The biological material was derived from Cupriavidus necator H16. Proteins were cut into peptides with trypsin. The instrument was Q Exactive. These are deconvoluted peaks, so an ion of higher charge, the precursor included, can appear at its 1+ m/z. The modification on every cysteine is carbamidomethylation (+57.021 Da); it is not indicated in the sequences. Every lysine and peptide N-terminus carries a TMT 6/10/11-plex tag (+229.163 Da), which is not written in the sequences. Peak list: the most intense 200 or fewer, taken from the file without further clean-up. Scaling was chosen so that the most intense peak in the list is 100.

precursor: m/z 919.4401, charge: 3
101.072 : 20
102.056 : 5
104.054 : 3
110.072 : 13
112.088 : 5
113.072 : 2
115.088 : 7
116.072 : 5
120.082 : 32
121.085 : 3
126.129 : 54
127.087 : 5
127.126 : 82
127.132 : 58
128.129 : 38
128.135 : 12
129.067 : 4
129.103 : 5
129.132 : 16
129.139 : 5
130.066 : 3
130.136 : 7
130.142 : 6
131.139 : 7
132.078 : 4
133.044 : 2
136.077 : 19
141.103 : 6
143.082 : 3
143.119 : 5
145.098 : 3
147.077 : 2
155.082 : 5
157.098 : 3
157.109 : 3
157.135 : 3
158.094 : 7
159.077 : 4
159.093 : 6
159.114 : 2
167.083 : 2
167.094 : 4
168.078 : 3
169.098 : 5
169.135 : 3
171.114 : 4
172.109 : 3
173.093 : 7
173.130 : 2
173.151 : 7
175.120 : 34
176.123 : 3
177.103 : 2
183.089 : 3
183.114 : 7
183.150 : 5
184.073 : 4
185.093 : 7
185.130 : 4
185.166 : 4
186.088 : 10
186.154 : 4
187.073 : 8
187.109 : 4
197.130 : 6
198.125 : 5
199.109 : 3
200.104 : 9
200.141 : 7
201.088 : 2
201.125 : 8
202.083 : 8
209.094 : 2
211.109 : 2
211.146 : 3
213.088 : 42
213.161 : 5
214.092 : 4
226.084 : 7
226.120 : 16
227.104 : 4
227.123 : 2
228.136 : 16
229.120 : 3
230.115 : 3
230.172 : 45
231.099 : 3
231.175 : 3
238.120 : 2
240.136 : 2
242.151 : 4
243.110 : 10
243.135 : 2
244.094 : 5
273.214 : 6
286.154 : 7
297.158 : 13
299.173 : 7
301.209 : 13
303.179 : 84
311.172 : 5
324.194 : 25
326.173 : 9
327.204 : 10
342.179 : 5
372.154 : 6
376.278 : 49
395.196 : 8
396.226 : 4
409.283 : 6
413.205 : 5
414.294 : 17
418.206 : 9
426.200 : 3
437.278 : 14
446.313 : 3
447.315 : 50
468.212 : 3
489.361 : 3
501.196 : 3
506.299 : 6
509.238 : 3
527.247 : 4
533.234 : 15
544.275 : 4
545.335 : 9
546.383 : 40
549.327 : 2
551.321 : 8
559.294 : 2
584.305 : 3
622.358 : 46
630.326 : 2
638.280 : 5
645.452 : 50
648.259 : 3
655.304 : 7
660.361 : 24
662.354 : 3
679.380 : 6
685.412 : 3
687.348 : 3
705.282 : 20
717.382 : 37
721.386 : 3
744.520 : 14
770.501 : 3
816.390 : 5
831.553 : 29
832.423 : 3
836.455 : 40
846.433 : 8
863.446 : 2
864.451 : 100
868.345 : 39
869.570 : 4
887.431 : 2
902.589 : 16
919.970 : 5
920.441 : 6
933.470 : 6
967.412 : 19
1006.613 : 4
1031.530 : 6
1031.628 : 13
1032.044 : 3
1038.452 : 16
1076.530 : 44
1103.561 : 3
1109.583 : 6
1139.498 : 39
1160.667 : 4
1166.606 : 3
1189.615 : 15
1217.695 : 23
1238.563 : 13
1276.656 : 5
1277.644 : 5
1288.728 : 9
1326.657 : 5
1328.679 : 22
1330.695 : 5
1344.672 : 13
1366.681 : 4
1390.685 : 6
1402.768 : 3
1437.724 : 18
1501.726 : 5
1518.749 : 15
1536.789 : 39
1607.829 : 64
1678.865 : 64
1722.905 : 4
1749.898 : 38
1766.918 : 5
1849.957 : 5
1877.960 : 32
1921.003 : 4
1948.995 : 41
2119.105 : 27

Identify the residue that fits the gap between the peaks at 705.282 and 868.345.
The difference is 163.063, which corresponds to tyrosine (Y), residue mass 163.063.

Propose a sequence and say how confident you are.
ALMDGFPDLSNQVTAVYGDDDQR (99%)

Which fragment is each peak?
y1 at 175.120, y2 at 303.179, y3 at 418.206, y4 at 533.234, y5 at 648.259, y6 at 705.282, y7 at 868.345, y8 at 967.412, y9 at 1038.452, y10 at 1139.498, y11 at 1238.563, b1 at 301.209, b2 at 414.294, b3 at 545.335, b4 at 660.361, b5 at 717.382, b6 at 864.451, b8 at 1076.530, b9 at 1189.615, b10 at 1276.656, b11 at 1390.685, b12 at 1518.749, y1-H2O at 157.109, y1-NH3 at 158.094, y2-NH3 at 286.154, b6-H2O at 846.433, b12-NH3 at 1501.726, a1 at 273.214, a6 at 836.455, PDL internal at 326.173, NQV internal at 342.179, PDLS internal at 413.205, PDLSN internal at 527.247, PDLSNQ internal at 655.304, immonium Q at 101.072, immonium M at 104.054, immonium R-NH3 at 112.088, immonium F at 120.082, immonium Y at 136.077, tag ion at 230.172, reporter at 126.129, reporter at 127.126, reporter at 127.132, reporter at 128.129, reporter at 128.135, reporter at 129.132, reporter at 129.139, reporter at 130.136, reporter at 130.142, reporter at 131.139, immonium F isotope at 121.085, y1 isotope at 176.123, tag ion isotope at 231.175